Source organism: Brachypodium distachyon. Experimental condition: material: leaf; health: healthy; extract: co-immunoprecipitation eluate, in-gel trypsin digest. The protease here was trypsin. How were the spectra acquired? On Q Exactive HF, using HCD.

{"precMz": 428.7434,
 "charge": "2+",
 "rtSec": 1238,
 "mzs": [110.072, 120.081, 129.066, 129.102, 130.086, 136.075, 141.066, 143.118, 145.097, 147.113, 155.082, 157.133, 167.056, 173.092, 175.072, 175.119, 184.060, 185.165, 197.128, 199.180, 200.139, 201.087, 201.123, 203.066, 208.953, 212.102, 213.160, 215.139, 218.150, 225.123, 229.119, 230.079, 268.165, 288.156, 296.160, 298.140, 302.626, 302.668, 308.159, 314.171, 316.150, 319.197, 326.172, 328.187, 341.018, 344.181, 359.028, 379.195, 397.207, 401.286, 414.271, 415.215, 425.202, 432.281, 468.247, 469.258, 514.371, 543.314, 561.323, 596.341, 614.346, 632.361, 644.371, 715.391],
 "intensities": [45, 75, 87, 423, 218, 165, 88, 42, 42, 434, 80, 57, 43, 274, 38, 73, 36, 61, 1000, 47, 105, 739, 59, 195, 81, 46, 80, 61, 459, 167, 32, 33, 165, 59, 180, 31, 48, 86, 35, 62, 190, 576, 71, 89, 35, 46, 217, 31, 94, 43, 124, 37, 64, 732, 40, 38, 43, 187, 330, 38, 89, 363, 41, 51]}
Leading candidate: [Gln->pyro-Glu]-QLAELTAK [99%]
Mods: cyclisation to pyroglutamate on the N-terminus
Elemental formula: C38H65N9O13
Calculated monoisotopic mass: 855.4702 Da
Precursor mass error: +2.4 ppm
Explained intensity: 75%
Source protein: Phosphoglycerate kinase (LOC100822858, A0A0Q3F230)
Residues: 369-376
Taxon: Brachypodium distachyon
Assignments: 147.113 (y(1)) | 218.150 (y(2)) | 319.197 (y(3)) | 432.281 (y(4)) | 561.323 (y(5)) | 632.361 (y(6)) | 225.123 (b(2)) | 296.160 (b(3)) | 425.202 (b(4)) | 129.102 (y(1)-H2O) | 130.086 (y(1)-NH3) | 200.139 (y(2)-H2O) | 201.123 (y(2)-NH3) | 414.271 (y(4)-H2O) | 543.314 (y(5)-H2O) | 614.346 (y(6)-H2O) | 197.128 (a(2)) | 268.165 (a(3)) | 397.207 (a(4)) | 145.097 (int TA-CO) | 155.082 (int TA-H2O) | 173.092 (int TA) | 201.087 (int AE) | 215.139 (int LT) | 314.171 (int LAE) | 326.172 (int ELT-H2O) | 344.181 (int ELT) | 415.215 (int AELT)